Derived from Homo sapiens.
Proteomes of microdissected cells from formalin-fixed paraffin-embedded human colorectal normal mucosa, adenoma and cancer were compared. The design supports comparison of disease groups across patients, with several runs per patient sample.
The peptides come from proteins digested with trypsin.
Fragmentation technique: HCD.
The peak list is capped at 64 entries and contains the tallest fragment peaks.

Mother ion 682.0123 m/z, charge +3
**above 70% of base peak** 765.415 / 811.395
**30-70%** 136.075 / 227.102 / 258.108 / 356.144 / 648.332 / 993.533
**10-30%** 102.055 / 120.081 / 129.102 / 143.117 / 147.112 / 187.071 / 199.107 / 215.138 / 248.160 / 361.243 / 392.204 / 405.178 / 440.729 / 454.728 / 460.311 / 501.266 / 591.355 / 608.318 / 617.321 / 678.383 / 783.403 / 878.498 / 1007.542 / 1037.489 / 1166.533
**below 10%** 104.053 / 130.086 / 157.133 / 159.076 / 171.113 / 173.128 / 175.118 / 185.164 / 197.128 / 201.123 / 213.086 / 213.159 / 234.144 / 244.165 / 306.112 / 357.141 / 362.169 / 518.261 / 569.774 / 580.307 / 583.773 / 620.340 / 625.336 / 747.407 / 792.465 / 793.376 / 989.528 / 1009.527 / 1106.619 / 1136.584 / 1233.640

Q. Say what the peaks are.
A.
* 147.112 = y1 +K
* 248.160 = y2 +T
* 361.243 = y3 +L
* 460.311 = y4 +V
* 591.355 = y5 +M
* 678.383 = y6 +S
* 765.415 = y7 +S
* 878.498 = y8 +I
* 1007.542 = y9 +E
* 1136.584 = y10 +E
* 1233.640 = y11 +P
* 617.321 = y11^2+
* 187.071 = b2 +GE
* 811.395 = b7
* 454.728 = b8^2+ +P
* 1037.489 = b9 +E
* 1166.533 = b10 +E
* 583.773 = b10^2+
* 129.102 = y1-H2O
* 130.086 = y1-NH3
* 747.407 = y7-H2O
* 989.528 = y9-H2O
* 608.318 = y11-H2O^2+
* 159.076 = a2
* 783.403 = a7
* 173.128 = int(IS-CO)
* 185.164 = int(VL-CO)
* 197.128 = int(LT-H2O)
* 199.107 = int(PE-CO)
* 201.123 = int(IS)
* 213.159 = int(VL)
* 215.138 = int(LT)
* 227.102 = int(PE)
* 306.112 = int(SSM)
* 356.144 = int(PEE)
* 405.178 = int(SSMV)
* 102.055 = E immonium
* 104.053 = M immonium
* 120.081 = F immonium

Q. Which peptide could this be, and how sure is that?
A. GETKTFFPEEISSMVLTK
Match confidence: secure, 99%

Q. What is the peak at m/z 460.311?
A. At m/z 460.311 the ion is y4, which denotes the last 4 residues (VLTK), charge 1+.

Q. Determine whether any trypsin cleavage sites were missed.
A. 1 altogether: after K4.

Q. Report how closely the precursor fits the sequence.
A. That is an error of -4.1 ppm, since the calculated m/z is 682.0151.

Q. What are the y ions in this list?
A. y1, y2, y3, y4, y5, y6, y7, y8, y9, y10 and y11.